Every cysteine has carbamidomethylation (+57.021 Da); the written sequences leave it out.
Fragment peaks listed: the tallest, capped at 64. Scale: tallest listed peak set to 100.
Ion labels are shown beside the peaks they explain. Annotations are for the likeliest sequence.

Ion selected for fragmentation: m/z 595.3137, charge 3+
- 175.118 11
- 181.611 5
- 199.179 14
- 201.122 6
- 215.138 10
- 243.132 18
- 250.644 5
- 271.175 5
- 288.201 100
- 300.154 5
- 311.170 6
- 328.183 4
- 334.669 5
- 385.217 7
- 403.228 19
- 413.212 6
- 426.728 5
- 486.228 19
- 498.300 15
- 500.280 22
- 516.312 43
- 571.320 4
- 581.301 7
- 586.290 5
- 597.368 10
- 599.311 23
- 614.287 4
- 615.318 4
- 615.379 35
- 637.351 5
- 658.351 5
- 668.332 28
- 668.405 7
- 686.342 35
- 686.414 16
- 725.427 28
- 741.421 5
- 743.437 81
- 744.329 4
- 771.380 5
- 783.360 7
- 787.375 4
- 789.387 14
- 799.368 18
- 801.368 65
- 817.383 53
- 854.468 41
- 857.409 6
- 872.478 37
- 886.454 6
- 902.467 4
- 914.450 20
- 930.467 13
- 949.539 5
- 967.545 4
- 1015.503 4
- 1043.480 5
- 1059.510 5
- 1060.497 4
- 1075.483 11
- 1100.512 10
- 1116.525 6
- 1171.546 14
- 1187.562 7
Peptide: unknown
Observed mass: 1782.919 Da

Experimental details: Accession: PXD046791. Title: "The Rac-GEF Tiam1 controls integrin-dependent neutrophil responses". Organism(s): Mus musculus. Sample details: material: neutrophils; treatment: fMLP; bait GST-Rac1-G15A; extract: GST-Rac1-G15A pull-down, high-pH reversed-phase fractions. enzyme=trypsin. Mass spectrometer Orbitrap Fusion Lumos, fragmentation HCD.